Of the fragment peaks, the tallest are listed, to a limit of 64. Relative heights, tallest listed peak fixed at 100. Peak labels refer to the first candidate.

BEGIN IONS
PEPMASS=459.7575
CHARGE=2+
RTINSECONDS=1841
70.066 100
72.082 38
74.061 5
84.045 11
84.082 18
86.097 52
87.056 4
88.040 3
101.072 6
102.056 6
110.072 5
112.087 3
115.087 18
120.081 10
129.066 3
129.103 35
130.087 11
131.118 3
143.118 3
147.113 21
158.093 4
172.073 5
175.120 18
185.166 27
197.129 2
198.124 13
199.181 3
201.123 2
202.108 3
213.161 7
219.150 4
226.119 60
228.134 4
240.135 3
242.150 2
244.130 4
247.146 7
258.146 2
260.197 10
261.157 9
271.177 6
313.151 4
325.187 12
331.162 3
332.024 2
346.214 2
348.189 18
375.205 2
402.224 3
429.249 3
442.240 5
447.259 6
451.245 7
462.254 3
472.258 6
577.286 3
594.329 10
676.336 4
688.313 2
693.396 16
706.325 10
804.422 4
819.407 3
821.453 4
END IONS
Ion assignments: 147.113 [y1] | 261.157 [y2] | 348.189 [y3] | 447.259 [y4] | 594.329 [y5] | 693.396 [y6] | 821.453 [y7] | 226.119 [b2] | 325.187 [b3] | 472.258 [b4] | 129.103 [y1-H2O] | 130.087 [y1-NH3] | 244.130 [y2-NH3] | 331.162 [y3-NH3] | 429.249 [y4-H2O] | 804.422 [y7-NH3] | 402.224 [y7-H2O^2] | 198.124 [a2] | 451.245 [precursor-NH3^2] | 219.150 [internal VF-CO] | 228.134 [internal QV] | 247.146 [internal VF] | 346.214 [internal VFV] | 375.205 [internal QVF] | 70.066 [P immonium] | 72.082 [V immonium] | 84.045 [Q-NH3 immonium] | 84.082 [K-NH3 immonium] | 87.056 [N immonium] | 101.072 [Q immonium] | 120.081 [F immonium]
Peptide matches:
1. PQVFVSNK	0.99
PTMs: none | Formula: C42H67N11O12 | Calculated monoisotopic mass: 917.4971 Da | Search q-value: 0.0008 | Protein match: Mannose-1-phosphate guanylyltransferase catalytic subunit beta (GMPPB, Q9Y5P6) | Precursor neutral mass: 917.500 Da | Order not fixed by the main ion series: none

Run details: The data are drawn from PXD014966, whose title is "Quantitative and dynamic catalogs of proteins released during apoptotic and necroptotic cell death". The sample was prepared from Homo sapiens. The sample: time: 3 h; method: label-free. Protease for the digest: trypsin. Fragmented using HCD.